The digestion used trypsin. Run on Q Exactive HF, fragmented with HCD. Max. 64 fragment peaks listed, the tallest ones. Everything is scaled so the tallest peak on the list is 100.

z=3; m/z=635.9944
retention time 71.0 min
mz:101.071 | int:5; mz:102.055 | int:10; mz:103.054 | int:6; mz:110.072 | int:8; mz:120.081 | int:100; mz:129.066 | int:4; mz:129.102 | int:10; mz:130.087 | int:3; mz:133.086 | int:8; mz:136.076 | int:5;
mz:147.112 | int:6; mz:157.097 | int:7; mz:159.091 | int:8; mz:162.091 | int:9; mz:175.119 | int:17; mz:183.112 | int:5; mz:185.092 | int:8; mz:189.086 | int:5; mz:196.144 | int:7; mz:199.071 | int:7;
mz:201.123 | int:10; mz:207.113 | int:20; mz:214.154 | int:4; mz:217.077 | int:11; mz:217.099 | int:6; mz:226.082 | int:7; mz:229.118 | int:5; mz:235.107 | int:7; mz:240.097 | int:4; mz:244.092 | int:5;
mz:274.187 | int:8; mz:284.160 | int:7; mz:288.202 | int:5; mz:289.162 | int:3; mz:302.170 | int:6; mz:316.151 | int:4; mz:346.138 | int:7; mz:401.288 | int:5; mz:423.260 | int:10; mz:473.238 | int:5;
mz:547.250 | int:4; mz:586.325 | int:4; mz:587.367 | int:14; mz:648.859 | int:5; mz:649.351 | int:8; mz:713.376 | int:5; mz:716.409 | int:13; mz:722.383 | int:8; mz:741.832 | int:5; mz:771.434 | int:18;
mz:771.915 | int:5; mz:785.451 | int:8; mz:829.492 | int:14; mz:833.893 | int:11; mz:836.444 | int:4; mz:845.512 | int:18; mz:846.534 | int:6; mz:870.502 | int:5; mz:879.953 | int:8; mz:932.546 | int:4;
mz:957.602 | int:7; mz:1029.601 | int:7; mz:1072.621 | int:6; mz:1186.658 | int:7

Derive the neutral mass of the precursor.
The value is 1904.961 Da, the product of (m/z − 1.00728) and 3.

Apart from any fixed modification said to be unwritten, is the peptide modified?
No reportable modification.

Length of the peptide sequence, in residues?
It has 15 residues.

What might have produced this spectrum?
FSEVEQNDKLEWLIR
Confidence in the match: 0.99
Alternative assignments: none

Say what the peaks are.
* 101.071 = imm(Q)
* 102.055 = imm(E)
* 120.081 = imm(F)
* 159.091 = imm(W)
* 175.119 = y1
* 201.123 = int(EV-CO)
* 207.113 = a2
* 217.099 = b2-H2O
* 229.118 = int(EV)
* 235.107 = b2
* 288.202 = y2
* 316.151 = int(SEV)
* 346.138 = b3-H2O
* 401.288 = y3
* 587.367 = y4
* 648.859 = y10-H2O²⁺
* 649.351 = y10-NH3²⁺
* 713.376 = y11-H2O²⁺
* 716.409 = y5
* 722.383 = y11²⁺
* 771.915 = y12²⁺
* 829.492 = y6
* 836.444 = y13²⁺
* 879.953 = y14²⁺
* 1072.621 = y8
* 1186.658 = y9